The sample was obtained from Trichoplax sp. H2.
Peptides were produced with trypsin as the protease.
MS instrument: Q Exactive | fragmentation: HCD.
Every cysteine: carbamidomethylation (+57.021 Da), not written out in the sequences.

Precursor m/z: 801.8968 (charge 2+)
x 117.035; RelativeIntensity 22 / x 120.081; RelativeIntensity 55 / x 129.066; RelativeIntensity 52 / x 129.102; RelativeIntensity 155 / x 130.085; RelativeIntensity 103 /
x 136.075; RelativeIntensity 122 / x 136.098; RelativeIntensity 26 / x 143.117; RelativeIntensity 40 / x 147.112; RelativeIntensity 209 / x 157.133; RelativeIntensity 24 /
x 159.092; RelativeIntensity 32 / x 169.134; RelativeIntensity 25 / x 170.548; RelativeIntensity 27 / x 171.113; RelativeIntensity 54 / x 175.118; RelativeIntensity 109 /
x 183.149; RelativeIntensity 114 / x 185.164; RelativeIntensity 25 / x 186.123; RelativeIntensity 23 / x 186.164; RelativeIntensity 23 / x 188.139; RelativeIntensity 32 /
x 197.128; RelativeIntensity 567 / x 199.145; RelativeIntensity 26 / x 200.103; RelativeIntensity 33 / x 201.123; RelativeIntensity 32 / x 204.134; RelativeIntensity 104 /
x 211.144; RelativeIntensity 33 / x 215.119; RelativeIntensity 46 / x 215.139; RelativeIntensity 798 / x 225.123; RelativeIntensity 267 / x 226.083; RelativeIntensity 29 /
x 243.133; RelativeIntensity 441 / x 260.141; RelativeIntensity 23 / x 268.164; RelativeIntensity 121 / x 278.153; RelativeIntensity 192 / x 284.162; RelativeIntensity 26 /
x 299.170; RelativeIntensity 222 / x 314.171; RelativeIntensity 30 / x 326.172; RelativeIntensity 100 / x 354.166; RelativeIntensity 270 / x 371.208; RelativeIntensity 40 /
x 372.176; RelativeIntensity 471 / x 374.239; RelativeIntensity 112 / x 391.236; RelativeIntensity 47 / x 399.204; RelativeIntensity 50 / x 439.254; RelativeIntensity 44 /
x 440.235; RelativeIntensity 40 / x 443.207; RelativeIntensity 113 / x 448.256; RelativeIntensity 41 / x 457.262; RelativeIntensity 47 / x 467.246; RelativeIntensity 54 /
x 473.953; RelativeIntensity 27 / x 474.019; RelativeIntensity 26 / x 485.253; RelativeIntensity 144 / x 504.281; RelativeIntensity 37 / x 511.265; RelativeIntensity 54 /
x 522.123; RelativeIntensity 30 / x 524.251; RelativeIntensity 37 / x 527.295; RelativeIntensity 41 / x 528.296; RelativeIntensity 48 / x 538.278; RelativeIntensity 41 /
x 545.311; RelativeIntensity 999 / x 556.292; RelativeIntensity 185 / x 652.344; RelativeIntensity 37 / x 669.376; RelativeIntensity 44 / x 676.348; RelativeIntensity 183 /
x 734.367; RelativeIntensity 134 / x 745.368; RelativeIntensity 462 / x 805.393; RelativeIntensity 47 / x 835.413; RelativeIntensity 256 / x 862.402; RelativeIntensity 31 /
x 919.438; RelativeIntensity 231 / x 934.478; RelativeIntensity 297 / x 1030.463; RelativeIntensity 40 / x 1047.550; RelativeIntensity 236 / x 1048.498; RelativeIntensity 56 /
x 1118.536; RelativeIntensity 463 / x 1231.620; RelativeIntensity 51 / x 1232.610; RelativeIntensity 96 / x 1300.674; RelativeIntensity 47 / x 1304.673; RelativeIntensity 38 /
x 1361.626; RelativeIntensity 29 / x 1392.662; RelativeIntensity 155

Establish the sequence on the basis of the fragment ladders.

For the precursor at m/z 801.8968 in charge state 2+, the neutral mass is 1601.779 Da.

y series read C-terminus first; origin at water plus a proton (19.018):
y1 147.112: +128.094 = K
y2 278.153: +131.041 = M
y3 391.236: +113.083 = L/I
y4 448.256: +57.020 = G
y5 545.311: +97.055 = P
y6 676.348: +131.037 = M
y7 805.393: +129.045 = E
y8 919.438: +114.045 = N
y10 1118.536: +199.098 = a gap consistent with A + Q
y11 1231.620: +113.084 = L/I
Gap from the last y ion to MH+: 371.17 = unidentified residues

The b-ion series, read from the N-terminus, with a start of 1.007 (one proton):
b2 243.133: +242.126 = a gap consistent with E + L/I, or K + N
b3 372.176: +129.043 = E
b4 485.253: +113.077 = L/I
b5 556.292: +71.039 = A

b 556.292 plus y 919.438 differs from the neutral mass plus two protons by 128.06 = Q

So far the sequence reads [242.126 Da]ELAQNEMPGLMK, with masses in place of the unread parts. Leu and Ile weigh the same, so both are written L.

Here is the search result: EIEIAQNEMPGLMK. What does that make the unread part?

242.126: EI, 242.127 by calculation
Total: 1601.779 Da calculated, 1601.779 Da from the precursor.

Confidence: firm, 99%
Assignments: 147.112 = y1, 278.153 = y2, 391.236 = y3, 448.256 = y4, 545.311 = y5, 676.348 = y6, 805.393 = y7, 919.438 = y8, 524.251 = y9^2+, 1118.536 = y10, 1231.620 = y11, 243.133 = b2, 372.176 = b3, 485.253 = b4, 556.292 = b5, 129.102 = y1-H2O, 130.085 = y1-NH3, 260.141 = y2-H2O, 1030.463 = y9-NH3, 225.123 = b2-H2O, 354.166 = b3-H2O, 467.246 = b4-H2O, 538.278 = b5-H2O, 215.139 = a2, 457.262 = a4, 200.103 = int(AQ), 268.164 = int(PGL), 314.171 = int(EIA), 399.204 = int(MPGL)
Likely co-fragmented peptide: LGQWAIVTGSTDGIGK, 2+, precursor 801.93. Ions: 171.113 = b2, 204.134 = y2, 299.170 = b3, 374.239 = y4, 734.367 = y8, 835.413 = y9, 934.478 = y10, 1304.673 = y13